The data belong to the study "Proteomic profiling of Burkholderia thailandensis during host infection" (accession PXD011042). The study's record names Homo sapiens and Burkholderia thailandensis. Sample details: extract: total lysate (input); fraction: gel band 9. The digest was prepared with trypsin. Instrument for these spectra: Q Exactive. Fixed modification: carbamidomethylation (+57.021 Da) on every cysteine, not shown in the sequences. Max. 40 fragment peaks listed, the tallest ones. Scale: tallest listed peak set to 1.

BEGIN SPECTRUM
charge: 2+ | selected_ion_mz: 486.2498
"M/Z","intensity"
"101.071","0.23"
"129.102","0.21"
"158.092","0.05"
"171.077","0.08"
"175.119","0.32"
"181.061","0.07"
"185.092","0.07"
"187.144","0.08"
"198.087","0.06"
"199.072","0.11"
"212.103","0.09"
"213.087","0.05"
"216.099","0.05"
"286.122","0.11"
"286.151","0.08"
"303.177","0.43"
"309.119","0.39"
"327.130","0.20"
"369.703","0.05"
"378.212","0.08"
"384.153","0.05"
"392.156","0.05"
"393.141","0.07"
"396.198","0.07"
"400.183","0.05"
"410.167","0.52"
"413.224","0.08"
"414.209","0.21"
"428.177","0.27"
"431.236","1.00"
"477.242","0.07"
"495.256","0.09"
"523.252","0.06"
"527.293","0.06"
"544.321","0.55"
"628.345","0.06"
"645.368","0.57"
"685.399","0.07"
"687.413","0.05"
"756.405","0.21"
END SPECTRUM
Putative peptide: [Gln->pyro-Glu]-QSQTLQQR - 0.99
PTMs: cyclisation to pyroglutamate on the N-terminus
Formula: C39H66N14O15
Precursor error: +1.9 ppm
Backbone bonds with an ion: 6 of 7
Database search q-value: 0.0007
Observed mass: 970.485 Da
Annotation:
y1 +R 175.12
y2 +Q 303.18
y3 +Q 431.24
y4 +L 544.32
y5 +T 645.37
b2 +[Gln->pyro-Glu]-QS 199.07
b3 +Q 327.13
b4 +T 428.18
y1-NH3 158.09
y2-NH3 286.15
y3-H2O 413.22
y3-NH3 414.21
y4-NH3 527.29
y5-NH3 628.35
y6-NH3 756.41
y6-H2O++ 378.21
b2-H2O 181.06
b3-H2O 309.12
b4-H2O 410.17
b5-H2O 523.25
a2 171.08
a4 400.18
precursor-H2O++ 477.24
SQ-H2O internal 198.09
SQ internal 216.10
immonium Q 101.07